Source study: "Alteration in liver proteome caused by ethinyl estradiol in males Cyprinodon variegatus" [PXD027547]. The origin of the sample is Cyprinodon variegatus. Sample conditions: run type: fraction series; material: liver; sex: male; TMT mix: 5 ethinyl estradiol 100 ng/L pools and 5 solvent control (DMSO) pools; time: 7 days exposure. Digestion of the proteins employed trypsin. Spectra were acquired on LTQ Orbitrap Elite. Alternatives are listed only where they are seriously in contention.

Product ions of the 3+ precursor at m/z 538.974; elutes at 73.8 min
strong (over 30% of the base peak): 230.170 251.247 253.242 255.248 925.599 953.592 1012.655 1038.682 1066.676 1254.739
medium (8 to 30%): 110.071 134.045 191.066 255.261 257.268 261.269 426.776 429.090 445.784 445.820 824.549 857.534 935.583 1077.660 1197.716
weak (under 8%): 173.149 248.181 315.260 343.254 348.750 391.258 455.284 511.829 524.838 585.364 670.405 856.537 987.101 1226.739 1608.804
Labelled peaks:
y1 +D	134.05
y2 +G	191.07
b3^2 +[+229.1629]-K[+229.1629]HG	391.26
b4^2 +A	426.78
b5 +T	953.59
b6 +I	1066.68
b7 +M	1197.72
b8 +G	1254.74
b5-H2O	935.58
b6-H2O^2	524.84
a5	925.60
a6	1038.68
a8	1226.74
imm. H	110.07
whole tag	230.17
ID: [+229.1629]-K[+229.1629]HGATIMGAVGD
Est. probability: 0.99
Competing matches: -
Elemental formula: C64[13C]8H121N17[15N]2O20S | Calculated mass: 1613.8965 Da | Matched intensity: 55% | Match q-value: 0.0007 | Protein's organism: Cyprinodon variegatus